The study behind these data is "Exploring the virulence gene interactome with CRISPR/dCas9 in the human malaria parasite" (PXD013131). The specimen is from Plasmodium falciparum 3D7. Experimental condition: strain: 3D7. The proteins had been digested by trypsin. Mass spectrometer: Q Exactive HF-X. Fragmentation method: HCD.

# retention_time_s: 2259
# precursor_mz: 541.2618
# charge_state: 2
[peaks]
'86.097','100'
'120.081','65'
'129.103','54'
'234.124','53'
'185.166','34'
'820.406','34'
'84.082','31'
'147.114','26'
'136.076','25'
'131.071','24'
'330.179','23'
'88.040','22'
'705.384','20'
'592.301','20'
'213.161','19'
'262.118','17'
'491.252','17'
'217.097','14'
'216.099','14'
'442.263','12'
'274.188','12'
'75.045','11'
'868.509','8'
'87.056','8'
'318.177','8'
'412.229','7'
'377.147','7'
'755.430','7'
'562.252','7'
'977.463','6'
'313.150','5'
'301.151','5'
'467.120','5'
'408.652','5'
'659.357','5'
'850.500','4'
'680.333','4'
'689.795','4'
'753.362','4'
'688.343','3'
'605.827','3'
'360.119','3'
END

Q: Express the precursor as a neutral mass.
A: 1080.509 Da, calculated as (m/z − 1.00728) × 2.

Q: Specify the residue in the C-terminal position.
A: The residue is lysine (K).

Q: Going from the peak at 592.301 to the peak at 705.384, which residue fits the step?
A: The gap is 113.083, which matches leucine or isoleucine (L/I), residue mass 113.084.

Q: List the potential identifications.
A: NFDLTSQEK (99%)

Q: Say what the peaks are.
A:
m/z 147.114: y1
m/z 491.252: y4
m/z 592.301: y5
m/z 705.384: y6
m/z 820.406: y7
m/z 262.118: b2
m/z 377.147: b3
m/z 129.103: y1-18
m/z 688.343: y6-17
m/z 360.119: b3-17
m/z 87.056: a1
m/z 234.124: a2
m/z 216.099: int(SQ)
m/z 84.082: K-17 immonium
m/z 86.097: L/I immonium
m/z 88.040: D immonium
m/z 120.081: F immonium

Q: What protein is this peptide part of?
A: Multidrug resistance protein 2 (PF3D7_1447900, Q8IKZ6), residues 672 to 680.